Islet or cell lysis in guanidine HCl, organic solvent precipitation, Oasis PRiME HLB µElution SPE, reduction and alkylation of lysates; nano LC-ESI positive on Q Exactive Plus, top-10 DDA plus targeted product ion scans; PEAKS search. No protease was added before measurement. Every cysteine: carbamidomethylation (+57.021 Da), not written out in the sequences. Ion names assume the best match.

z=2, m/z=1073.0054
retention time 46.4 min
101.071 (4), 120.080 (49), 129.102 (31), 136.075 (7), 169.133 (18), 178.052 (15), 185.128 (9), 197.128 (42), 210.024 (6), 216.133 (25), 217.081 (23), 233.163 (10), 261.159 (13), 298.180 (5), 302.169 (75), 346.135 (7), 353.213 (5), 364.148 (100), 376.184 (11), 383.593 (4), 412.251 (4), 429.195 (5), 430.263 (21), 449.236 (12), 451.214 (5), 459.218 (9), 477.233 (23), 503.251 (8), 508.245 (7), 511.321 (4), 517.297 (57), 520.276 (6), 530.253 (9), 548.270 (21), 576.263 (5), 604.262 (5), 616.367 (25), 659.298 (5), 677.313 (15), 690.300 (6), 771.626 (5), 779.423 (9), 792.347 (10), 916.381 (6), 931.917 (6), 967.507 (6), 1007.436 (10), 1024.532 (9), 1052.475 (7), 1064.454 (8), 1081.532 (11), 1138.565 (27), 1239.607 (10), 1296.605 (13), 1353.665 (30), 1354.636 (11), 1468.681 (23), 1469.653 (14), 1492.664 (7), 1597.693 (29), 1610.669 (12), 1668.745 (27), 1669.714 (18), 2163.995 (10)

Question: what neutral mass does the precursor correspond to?
It comes to 2143.996 Da, via (m/z − 1.00728) × 2.

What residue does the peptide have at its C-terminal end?
S, serine.

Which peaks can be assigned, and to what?
364.15 b3; 302.17 y3; 517.30 y5; 120.08 F immonium; 197.13 PV internal; 1353.67 y15; 1668.75 y18; 1138.57 y12; 216.13 SK internal; 616.37 y6; 217.08 b2; 477.23 b4; 1468.68 y16; 548.27 b5; 430.26 y4; 169.13 PV-CO internal; 677.31 b6; 261.16 FL internal; 449.24 a4; 1610.67 b17-H2O; 1081.53 y11; 376.18 DFL internal; 1239.61 y13; 1007.44 b10; 792.35 b7; 233.16 FL-CO internal; 779.42 y7; 459.22 b4-H2O; 530.25 b5-H2O; 1024.53 y10; 185.13 LA internal; 1064.45 b11; 136.08 Y immonium; 346.14 b3-H2O; 967.51 y9; 520.28 a5; 659.30 b6-H2O; 429.20 LAED internal; 451.21 STYV internal; 412.25 y4-H2O

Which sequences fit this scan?
TDFLAEDGGTGGGSTYVSKPVS (99%)

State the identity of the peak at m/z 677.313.
m/z 677.313: b6, the first 6 residues (TDFLAE), charge 1+.

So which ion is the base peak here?
At m/z 364.148 the ion is b3, which denotes the first 3 residues (TDF), charge 1+.